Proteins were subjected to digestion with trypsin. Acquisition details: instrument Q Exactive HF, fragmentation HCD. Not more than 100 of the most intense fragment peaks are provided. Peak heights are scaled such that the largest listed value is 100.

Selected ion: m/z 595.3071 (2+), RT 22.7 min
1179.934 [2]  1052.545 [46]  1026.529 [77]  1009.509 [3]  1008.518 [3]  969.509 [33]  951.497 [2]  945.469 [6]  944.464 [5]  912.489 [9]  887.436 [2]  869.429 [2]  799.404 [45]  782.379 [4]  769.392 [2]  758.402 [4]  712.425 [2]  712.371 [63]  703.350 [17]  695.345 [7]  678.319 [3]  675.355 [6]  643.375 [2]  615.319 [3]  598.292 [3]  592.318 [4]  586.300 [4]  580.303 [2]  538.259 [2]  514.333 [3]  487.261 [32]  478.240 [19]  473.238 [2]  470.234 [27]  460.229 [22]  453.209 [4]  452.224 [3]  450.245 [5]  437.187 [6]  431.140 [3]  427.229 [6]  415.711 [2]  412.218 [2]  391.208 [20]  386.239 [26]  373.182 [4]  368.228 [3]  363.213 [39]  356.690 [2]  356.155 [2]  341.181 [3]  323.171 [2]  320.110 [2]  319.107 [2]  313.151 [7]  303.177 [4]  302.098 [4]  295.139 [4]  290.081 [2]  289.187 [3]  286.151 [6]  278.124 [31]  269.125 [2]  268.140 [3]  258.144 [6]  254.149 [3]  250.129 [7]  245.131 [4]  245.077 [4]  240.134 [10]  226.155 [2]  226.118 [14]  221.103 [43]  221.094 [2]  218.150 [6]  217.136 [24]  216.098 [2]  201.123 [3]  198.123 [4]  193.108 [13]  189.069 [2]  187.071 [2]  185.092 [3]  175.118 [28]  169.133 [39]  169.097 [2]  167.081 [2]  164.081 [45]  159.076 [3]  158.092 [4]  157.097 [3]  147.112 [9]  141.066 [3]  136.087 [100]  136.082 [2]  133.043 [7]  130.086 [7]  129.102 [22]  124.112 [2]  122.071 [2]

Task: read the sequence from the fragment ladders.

Precursor (2+) at m/z 595.3071: neutral mass 1188.600 Da.

The y series goes from the C-terminus, and its starting value is water plus a proton (19.018):
y1 175.118: +156.100 = R
y2 303.177: +128.059 = Q
y4 487.261: +184.084 = tentatively P + S, order unknown
y5 615.319: +128.058 = Q
y6 712.371: +97.052 = P
y7 799.404: +87.033 = S
y8 912.489: +113.085 = L/I
y9 969.509: +57.020 = G
y10 1026.529: +57.020 = G
Step from the final y ion to the whole peptide (MH+): 163.08 = a mass that would fit Y

The b ions, taken from the N-terminus, build up from a proton (1.007):
b1 164.081: +163.074 = a mass that would fit Y
b2 221.103: +57.022 = G
b3 278.124: +57.021 = G
b4 391.208: +113.084 = L/I
b5 478.240: +87.032 = S
b7 703.350: +225.110 = tentatively P + Q, order unknown
b9 887.436: +184.086 = tentatively P + S, order unknown
Difference between MH+ less water and the last b ion: 284.16 = tentatively Q + R, order unknown

The steps fix (163.074 Da)GGLSPQ(184.086 Da)QR, where a mass stands for residues that they leave open. Any L could be I.

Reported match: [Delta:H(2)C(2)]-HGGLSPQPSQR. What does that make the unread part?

Gap 163.074 -> [Delta:H(2)C(2)]-H (163.075)
Gap 184.086 -> PS (184.085)
Peptide mass: 1188.600 Da (calculated).

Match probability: 0.85
Identified fragments: 136.087 = a1, 157.097 = internal SP-CO, 158.092 = y1-NH3, 164.081 = b1, 167.081 = internal SP-H2O, 175.118 = y1, 185.092 = internal SP, 193.108 = a2, 198.123 = internal PQ-CO, 201.123 = internal LS, 216.098 = internal SQ, 221.103 = b2, 226.118 = internal PQ, 240.134 = internal GLS-H2O, 250.129 = a3, 258.144 = internal GLS, 278.124 = b3, 286.151 = y2-NH3, 295.139 = internal SPQ-H2O, 303.177 = y2, 313.151 = internal SPQ, 323.171 = internal PQP, 356.690 = y6++, 363.213 = a4, 373.182 = y3-NH3, 391.208 = b4, 450.245 = a5, 460.229 = b5-H2O, 470.234 = y4-NH3, 478.240 = b5, 487.261 = y4, 538.259 = internal PQPSQ, 586.300 = precursor-H2O++, 598.292 = y5-NH3, 615.319 = y5, 675.355 = a7, 695.345 = y6-NH3, 703.350 = b7, 712.371 = y6, 799.404 = y7, 869.429 = b9-H2O, 887.436 = b9, 912.489 = y8, 951.497 = y9-H2O, 969.509 = y9, 1008.518 = y10-H2O, 1009.509 = y10-NH3, 1026.529 = y10